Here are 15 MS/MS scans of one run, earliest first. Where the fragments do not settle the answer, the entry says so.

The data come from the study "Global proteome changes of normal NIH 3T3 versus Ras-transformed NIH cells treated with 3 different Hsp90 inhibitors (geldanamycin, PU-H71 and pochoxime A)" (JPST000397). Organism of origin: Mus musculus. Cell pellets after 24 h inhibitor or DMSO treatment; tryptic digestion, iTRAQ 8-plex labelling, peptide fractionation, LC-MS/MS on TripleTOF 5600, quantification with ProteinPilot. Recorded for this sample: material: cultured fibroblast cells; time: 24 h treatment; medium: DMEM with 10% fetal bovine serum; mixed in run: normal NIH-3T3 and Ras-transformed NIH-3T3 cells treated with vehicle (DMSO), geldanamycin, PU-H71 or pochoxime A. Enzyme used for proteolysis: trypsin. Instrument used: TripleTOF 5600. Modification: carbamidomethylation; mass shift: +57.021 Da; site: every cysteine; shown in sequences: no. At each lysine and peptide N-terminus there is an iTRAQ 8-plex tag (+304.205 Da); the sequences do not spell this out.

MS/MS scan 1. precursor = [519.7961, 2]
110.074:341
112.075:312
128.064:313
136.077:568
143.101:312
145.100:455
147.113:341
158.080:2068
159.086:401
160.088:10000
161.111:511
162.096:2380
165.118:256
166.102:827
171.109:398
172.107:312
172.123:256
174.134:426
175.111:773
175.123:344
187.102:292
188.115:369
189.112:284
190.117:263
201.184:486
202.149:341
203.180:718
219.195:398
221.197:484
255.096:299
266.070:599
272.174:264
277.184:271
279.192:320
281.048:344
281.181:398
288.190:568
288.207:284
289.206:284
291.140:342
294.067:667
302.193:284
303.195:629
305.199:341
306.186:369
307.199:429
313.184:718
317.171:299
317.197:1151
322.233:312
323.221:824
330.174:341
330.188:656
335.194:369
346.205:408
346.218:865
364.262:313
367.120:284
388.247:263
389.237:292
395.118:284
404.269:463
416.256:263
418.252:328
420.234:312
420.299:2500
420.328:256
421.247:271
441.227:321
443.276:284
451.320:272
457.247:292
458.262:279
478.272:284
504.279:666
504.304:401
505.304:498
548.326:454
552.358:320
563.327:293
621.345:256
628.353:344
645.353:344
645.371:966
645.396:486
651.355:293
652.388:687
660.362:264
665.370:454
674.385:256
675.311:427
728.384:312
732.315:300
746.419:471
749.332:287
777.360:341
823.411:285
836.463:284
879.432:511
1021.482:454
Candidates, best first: unknown

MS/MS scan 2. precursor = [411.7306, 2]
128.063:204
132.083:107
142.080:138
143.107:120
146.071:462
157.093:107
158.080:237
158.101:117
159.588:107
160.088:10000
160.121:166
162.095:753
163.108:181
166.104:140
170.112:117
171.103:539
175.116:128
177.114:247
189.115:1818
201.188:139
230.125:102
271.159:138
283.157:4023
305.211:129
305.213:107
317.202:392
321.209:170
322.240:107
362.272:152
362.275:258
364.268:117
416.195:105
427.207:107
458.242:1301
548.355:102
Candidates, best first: not identified

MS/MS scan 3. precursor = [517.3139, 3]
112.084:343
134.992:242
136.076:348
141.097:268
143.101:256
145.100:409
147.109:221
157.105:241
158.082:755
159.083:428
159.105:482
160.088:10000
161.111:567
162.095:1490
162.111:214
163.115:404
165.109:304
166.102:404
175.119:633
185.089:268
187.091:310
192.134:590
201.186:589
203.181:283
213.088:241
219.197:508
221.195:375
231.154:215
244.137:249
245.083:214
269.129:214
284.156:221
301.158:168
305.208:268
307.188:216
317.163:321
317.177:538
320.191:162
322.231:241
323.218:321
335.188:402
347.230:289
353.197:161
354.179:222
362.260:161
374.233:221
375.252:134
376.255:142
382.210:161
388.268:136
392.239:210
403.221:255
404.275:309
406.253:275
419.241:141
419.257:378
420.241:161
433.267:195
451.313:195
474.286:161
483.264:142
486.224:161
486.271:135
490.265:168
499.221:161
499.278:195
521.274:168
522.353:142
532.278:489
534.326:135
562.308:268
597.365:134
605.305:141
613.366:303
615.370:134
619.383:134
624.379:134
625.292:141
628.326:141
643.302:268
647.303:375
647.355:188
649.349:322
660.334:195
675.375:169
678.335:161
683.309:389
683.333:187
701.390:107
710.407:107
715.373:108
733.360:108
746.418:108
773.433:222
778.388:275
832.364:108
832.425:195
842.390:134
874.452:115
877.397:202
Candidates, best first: no confident match

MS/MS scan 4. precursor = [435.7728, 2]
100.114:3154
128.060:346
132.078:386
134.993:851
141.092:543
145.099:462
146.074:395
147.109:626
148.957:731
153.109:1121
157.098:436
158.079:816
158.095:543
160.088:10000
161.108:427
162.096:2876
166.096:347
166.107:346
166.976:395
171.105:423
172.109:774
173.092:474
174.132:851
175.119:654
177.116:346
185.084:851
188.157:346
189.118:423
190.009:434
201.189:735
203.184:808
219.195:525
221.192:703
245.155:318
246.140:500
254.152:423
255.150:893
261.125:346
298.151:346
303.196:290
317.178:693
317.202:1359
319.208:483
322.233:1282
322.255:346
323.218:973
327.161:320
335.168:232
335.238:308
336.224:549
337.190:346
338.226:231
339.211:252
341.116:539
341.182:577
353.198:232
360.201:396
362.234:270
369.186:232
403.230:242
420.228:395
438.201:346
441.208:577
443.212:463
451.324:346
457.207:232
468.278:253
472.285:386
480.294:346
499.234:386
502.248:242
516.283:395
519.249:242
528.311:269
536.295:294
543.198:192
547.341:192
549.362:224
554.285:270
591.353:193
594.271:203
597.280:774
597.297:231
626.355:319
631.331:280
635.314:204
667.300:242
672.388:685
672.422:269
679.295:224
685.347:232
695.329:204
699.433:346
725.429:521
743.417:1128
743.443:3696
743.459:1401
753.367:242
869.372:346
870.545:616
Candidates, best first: no peptide assigned

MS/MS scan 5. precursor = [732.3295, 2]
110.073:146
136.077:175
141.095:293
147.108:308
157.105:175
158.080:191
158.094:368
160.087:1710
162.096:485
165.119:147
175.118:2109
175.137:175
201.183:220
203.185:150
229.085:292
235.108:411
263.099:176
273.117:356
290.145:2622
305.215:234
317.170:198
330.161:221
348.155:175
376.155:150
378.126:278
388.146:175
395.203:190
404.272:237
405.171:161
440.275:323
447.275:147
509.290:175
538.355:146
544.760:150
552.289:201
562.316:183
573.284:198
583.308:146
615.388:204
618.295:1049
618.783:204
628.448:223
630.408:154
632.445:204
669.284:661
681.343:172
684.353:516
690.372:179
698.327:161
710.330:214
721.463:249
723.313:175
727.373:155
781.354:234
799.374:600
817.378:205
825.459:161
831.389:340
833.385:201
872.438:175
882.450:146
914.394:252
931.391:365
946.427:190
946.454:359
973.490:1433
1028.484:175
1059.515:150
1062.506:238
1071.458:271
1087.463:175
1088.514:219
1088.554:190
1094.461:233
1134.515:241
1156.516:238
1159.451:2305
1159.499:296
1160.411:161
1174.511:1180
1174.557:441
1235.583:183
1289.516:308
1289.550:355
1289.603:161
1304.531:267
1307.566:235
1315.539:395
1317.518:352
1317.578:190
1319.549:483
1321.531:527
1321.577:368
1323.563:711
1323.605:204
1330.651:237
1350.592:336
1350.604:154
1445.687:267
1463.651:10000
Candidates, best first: no peptide assigned

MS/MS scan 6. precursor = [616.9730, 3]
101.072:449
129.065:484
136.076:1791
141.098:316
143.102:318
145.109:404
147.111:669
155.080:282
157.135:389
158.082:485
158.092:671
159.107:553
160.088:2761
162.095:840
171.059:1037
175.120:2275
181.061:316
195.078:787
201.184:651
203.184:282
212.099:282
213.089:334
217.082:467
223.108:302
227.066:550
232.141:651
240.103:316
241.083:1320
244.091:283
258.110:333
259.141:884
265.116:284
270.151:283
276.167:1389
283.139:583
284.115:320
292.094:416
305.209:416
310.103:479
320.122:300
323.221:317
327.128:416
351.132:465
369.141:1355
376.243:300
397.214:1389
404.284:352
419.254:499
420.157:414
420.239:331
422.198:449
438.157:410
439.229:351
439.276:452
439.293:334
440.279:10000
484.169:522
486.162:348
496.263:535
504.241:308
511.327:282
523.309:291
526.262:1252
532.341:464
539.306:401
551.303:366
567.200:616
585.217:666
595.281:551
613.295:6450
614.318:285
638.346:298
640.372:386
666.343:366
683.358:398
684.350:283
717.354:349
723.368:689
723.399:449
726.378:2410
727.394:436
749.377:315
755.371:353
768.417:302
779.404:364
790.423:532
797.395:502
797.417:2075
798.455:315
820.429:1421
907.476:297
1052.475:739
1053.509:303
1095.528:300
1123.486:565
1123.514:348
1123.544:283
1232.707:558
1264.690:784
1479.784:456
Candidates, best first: unassigned

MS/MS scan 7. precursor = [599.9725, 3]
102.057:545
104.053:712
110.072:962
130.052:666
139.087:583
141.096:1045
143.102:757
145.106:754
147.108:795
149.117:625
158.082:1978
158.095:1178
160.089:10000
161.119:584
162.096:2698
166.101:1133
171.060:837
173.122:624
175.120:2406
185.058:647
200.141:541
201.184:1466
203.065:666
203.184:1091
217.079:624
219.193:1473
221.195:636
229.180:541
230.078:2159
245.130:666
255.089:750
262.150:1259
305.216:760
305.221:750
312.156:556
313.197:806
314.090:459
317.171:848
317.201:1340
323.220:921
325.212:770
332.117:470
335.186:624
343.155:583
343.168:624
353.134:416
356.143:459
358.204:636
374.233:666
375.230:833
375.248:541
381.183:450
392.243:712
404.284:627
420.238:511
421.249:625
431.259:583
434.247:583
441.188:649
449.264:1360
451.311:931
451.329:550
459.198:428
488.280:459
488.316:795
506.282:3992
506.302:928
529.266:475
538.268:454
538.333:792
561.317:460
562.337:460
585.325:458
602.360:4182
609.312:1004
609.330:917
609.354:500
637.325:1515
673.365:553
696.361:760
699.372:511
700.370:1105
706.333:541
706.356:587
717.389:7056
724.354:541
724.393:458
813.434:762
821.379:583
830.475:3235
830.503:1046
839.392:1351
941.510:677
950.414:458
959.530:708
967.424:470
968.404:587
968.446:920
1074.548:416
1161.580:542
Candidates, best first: not identified

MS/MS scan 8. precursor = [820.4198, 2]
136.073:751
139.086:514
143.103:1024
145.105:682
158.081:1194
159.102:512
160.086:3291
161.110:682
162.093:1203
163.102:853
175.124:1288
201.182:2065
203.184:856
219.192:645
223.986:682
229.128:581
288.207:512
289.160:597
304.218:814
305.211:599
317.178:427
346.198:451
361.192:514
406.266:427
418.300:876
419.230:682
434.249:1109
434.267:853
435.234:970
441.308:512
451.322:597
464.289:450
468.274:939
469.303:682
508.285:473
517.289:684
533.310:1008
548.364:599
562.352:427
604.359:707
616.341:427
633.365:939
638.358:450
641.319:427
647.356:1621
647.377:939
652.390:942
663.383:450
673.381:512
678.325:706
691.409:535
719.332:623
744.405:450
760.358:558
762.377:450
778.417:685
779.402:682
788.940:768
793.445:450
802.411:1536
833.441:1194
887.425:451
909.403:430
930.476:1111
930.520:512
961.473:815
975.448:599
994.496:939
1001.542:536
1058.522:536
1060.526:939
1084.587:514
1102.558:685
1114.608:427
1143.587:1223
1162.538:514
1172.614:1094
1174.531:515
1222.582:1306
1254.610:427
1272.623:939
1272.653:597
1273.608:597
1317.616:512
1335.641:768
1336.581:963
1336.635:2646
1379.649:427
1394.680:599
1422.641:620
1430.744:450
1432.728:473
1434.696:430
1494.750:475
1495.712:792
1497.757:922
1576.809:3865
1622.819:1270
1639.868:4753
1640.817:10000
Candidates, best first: unassigned

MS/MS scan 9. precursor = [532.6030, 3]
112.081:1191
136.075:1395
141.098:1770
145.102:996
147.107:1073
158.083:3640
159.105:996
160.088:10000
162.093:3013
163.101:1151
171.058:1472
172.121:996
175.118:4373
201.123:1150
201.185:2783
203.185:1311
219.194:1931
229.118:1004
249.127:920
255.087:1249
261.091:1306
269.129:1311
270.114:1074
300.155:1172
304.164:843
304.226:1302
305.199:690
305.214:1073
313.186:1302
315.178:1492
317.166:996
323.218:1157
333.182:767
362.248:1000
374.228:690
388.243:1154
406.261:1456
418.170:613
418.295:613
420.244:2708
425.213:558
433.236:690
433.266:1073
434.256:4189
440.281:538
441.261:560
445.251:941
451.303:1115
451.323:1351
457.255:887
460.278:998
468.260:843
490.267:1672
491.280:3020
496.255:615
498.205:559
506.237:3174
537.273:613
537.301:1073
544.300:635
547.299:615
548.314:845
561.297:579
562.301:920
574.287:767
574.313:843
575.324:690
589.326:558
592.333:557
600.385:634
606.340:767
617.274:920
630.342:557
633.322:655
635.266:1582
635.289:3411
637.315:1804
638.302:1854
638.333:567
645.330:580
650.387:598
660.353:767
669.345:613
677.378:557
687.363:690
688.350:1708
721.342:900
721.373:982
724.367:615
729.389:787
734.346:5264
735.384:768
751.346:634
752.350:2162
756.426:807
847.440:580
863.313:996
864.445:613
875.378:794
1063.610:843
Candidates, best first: not identified

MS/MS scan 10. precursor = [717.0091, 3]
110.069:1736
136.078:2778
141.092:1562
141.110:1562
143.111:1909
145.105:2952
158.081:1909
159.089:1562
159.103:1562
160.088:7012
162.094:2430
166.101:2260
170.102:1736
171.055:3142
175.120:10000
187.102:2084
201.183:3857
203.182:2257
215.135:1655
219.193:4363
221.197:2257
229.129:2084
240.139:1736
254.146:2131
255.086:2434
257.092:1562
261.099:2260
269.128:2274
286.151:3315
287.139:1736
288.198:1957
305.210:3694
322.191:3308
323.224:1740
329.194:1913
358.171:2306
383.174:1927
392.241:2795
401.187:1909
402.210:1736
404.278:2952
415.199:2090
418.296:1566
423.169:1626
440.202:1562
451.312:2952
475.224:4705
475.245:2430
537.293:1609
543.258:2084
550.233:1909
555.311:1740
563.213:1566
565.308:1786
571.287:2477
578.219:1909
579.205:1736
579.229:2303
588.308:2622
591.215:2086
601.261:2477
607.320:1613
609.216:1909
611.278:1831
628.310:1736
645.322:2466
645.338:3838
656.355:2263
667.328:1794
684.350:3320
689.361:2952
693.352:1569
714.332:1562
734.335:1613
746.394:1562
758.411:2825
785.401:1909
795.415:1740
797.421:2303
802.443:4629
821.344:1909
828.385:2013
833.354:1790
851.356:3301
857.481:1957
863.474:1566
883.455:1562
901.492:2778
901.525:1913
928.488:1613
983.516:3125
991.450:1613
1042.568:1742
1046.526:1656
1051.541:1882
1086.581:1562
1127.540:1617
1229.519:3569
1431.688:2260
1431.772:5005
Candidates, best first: unidentified

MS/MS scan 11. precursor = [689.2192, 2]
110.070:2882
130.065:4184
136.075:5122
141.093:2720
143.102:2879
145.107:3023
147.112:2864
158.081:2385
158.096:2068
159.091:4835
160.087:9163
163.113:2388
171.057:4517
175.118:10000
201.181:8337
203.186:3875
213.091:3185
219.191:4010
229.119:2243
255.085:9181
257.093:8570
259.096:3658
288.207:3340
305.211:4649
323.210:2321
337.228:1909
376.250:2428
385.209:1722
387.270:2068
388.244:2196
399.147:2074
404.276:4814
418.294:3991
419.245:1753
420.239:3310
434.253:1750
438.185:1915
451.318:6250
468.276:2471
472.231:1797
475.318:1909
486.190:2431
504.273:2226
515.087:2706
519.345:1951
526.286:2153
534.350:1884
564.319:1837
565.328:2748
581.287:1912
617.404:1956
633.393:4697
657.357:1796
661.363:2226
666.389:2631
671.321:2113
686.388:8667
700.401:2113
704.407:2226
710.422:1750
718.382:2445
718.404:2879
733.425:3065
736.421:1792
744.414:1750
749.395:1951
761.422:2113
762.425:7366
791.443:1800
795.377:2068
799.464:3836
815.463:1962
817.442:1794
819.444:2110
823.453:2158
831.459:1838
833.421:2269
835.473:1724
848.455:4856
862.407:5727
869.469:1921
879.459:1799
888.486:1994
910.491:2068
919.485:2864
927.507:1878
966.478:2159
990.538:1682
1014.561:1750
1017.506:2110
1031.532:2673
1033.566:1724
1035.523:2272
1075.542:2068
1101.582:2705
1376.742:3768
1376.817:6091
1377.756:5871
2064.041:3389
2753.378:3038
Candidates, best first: no peptide assigned

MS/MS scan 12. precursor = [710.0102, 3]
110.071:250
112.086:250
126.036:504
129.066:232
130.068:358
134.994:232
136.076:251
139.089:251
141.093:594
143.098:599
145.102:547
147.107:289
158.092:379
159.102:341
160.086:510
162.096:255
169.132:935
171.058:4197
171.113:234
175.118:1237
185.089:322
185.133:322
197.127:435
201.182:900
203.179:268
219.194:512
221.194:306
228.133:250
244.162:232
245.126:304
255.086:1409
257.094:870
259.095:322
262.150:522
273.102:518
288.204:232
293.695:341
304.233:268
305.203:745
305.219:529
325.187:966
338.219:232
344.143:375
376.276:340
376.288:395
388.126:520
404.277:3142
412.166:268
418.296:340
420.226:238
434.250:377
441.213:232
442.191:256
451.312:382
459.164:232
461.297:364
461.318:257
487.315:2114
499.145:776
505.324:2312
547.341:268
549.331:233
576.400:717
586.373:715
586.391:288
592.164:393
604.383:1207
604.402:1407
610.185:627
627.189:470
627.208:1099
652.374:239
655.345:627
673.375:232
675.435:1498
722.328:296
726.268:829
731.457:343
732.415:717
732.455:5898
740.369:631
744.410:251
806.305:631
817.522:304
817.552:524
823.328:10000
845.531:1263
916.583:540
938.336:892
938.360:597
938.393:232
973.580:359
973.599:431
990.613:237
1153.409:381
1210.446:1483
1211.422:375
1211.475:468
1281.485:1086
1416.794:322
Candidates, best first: not identified

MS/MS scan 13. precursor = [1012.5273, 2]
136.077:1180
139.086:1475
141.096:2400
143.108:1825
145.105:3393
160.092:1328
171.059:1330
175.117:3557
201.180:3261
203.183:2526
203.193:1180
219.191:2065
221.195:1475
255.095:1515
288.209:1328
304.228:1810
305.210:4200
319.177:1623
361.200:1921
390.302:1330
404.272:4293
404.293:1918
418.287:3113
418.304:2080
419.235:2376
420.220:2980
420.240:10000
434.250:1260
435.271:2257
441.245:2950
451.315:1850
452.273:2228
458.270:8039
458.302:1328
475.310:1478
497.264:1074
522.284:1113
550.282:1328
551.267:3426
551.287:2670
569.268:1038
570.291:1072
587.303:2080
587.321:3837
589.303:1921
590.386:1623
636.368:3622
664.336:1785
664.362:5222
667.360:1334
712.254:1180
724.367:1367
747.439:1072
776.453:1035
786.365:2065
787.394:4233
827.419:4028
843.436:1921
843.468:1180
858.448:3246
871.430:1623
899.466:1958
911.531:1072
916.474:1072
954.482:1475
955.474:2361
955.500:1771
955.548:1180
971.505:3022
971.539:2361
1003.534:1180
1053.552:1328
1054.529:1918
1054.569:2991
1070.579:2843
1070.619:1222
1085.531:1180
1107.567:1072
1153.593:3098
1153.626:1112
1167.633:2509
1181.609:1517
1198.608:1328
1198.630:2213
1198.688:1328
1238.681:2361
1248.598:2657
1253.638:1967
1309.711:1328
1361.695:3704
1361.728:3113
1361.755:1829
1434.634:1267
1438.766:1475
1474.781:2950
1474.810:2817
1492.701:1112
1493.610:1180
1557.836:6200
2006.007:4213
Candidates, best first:
#1 LTAWYGELPYTYSR: low
Peak labels: imm(Y) = 136.08 | y1 = 175.12 | a1 = 390.30 | b1 = 418.30 | b3 = 590.39 | b4 = 776.45 | y6 = 786.37 | y7 = 899.47 | precursor-H2O++ = 1003.53 | y9 = 1085.53 | b7-H2O = 1107.57 | b8 = 1238.68 | y10 = 1248.60
Looks chimeric with: DMLYQVLAAEEPSVR, 2+, precursor 1013.03. Ions: y5 = 587.32 | y7 = 787.39 | b9 = 1309.71 | b10 = 1438.77

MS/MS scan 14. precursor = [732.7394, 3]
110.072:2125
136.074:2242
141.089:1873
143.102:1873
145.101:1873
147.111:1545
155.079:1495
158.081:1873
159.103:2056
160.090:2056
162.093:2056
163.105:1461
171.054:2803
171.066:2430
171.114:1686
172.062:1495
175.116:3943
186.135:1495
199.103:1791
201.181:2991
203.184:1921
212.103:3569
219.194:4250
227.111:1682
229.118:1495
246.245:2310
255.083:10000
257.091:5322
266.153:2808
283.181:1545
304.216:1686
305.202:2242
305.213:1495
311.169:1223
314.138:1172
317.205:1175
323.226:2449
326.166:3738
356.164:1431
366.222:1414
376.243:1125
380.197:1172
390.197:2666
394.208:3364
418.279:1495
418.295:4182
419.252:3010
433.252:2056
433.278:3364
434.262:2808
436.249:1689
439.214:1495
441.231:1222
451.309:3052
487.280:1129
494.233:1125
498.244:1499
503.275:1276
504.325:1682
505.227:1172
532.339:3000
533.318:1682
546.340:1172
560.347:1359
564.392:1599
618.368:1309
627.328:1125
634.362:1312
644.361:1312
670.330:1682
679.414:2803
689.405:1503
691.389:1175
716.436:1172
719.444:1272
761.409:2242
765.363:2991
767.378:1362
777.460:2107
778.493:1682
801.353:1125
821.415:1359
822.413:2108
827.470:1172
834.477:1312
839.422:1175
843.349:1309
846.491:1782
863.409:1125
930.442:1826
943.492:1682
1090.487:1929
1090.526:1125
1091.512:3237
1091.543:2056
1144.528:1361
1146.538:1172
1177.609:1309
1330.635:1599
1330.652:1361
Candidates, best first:
#1 NIFVLQQNLTNITMSR: very low
Peak labels: y1 = 175.12 | cleaved tag = 305.21 | b1 = 419.25 | y4 = 494.23 | b2 = 532.34 | b3 = 679.41 | y7 = 822.41 | y10 = 1177.61

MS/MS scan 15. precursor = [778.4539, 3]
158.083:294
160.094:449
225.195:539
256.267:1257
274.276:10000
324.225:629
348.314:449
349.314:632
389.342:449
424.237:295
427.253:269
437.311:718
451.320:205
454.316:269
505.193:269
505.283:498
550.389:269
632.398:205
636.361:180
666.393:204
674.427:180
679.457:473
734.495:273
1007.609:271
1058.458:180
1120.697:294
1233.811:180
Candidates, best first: unidentified